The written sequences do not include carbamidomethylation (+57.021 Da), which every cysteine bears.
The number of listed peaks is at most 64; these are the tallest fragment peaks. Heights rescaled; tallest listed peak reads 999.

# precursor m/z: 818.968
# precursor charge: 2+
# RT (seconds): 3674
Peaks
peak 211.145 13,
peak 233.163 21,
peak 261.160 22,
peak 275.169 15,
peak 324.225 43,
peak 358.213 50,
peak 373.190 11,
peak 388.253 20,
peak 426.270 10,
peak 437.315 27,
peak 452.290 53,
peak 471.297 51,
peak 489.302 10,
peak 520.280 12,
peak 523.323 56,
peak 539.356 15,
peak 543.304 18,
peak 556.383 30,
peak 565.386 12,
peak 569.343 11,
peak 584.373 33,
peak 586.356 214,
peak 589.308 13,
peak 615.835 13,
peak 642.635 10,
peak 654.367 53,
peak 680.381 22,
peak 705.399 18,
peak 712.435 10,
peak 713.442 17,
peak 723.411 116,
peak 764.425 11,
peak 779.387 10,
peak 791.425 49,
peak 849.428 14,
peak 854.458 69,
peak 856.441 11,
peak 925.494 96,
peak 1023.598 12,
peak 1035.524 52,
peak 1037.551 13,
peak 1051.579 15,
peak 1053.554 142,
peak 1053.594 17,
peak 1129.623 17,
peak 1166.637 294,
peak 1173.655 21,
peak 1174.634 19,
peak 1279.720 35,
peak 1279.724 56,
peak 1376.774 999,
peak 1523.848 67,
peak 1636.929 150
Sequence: LFPLIQAMHPTLAGK - firm
Modifications: none
Formula: C77H125N19O18S
Calculated monoisotopic mass: 1635.9171 Da
Share of listed intensity explained: 82%
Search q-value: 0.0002
Neutral mass: 1635.921 Da
Residues whose order the peaks leave open: A13-K15
Explained peaks: 211.145 PL internal; 233.163 a2; 261.160 b2; 275.169 y3; 358.213 b3; 388.253 y4; 426.270 LIQA internal; 452.290 PLIQ internal; 471.297 b4; 489.302 y5; 523.323 PLIQA internal; 586.356 y6; 654.367 PLIQAM internal; 680.381 y13-NH3^2+; 705.399 y7-H2O; 712.435 b6; 723.411 y7; 854.458 y8; 925.494 y9; 1051.579 b9; 1053.554 y10; 1166.637 y11; 1279.720 y12; 1376.774 y13; 1523.848 y14; 1636.929 p

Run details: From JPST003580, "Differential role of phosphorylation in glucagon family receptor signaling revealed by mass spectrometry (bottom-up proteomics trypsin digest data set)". Sample species: Homo sapiens. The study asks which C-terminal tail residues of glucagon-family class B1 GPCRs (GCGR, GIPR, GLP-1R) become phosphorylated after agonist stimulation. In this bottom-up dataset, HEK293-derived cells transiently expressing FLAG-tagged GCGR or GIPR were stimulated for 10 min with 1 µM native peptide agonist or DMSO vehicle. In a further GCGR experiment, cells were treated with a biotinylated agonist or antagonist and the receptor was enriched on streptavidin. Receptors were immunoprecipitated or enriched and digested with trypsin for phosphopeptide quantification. Conditions of this sample: strain: FreeStyle 293-F; material: cells; treatment: biotinylated GCGR agonist; dose: 1 µM; time: 10 min. Proteolysis was carried out with trypsin.